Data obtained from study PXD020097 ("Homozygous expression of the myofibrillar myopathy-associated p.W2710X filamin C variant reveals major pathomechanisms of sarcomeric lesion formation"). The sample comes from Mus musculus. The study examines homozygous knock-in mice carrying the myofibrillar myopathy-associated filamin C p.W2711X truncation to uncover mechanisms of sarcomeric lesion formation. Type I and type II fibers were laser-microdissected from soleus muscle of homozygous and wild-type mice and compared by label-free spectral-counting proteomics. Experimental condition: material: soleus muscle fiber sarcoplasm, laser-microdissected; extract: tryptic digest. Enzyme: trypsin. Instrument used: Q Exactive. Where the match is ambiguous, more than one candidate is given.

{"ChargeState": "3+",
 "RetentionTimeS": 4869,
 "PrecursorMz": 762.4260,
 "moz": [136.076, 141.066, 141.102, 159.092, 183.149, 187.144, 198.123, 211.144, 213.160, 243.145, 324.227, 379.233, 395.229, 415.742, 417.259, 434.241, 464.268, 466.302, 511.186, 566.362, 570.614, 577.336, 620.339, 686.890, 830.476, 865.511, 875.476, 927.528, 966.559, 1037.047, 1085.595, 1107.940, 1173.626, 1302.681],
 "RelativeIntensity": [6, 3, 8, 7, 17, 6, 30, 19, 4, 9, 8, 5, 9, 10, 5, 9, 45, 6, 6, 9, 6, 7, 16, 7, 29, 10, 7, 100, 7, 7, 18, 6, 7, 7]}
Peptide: (cam)-GKPLILEGTFSGTPPISVTWK 35%
Observed mass: 2284.256 Da
Fragment annotation: imm(W) (159.092), int PL-CO (183.149), int PL (211.144), b2 (243.145), int PLI (324.227), int PPIS (395.229), y7++ (415.742), y3 (434.241), y8++ (464.268), b5 (566.362), y5 (620.339), y7 (830.476), b8 (865.511), y8 (927.528), b9 (966.559), y10 (1085.595), y12-NH3 (1302.681)